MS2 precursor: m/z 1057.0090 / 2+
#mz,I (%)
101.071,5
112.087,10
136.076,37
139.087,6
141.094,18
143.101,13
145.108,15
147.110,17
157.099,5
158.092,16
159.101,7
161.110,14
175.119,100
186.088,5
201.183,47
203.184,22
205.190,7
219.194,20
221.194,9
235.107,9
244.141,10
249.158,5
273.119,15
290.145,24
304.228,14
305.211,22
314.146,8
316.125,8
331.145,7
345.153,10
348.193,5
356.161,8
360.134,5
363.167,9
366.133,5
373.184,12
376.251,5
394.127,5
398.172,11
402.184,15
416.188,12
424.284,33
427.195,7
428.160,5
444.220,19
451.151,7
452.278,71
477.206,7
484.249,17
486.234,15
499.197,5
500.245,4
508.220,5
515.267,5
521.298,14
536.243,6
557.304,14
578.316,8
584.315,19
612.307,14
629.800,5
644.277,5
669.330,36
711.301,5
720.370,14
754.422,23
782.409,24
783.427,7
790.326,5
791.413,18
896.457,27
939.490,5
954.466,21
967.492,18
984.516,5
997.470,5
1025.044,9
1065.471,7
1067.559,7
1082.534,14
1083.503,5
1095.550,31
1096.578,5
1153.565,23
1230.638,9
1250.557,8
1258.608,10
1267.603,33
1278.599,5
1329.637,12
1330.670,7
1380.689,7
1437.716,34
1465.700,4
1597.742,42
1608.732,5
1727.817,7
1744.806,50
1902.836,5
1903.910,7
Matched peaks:
175.12  y1
290.15  y2
508.22  y4
452.28  b1
612.31  b2
669.33  b3
782.41  b4
896.46  b5
967.49  b6
1095.55  b7
1258.61  b8
1329.64  b9
158.09  y1-NH3
273.12  y2-NH3
373.18  y3-CH4SO
444.22  y4-CH4SO
557.30  y5-CH4SO
954.47  y8-CH4SO
1153.57  y10-CH4SO
1267.60  y11-CH4SO
1380.69  y12-CH4SO
1597.74  y14-CH4SO
424.28  a1
584.32  a2
754.42  a4
1067.56  a7
314.15  internal-NAQ
348.19  internal-AYI
363.17  internal-AQY
398.17  internal-YAY
477.21  internal-NAQY
101.07  imm(Q)
112.09  imm(R-NH3)
136.08  imm(Y)
305.21  intact tag
Suggested sequence: [iTRAQ8plex]-FC[Carbamidomethyl]GINAQYAYIAM[Oxidation]DR
Match confidence: 0.99
Not ruled out: none close
PTMs: an iTRAQ 8-plex tag on the N-terminus, carbamidomethylation on C2 and oxidation on M13 | Molecular formula: C86[13C]7H141N24[15N]O27S2 | Backbone bonds with an ion: 12 of 14 | Source protein: Nodulation protein E (PTTT1_LOCUS35120, A0A8J9SRF5) | Species: Phaeodactylum tricornutum | Stretches of unproven order: Y10-I11, A12-M13

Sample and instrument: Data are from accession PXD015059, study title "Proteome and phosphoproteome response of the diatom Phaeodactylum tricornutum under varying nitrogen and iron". The sample originates from Phaeodactylum tricornutum. The sample: material: cells. The peptides result from digestion with trypsin. Data acquired on LTQ Orbitrap Velos.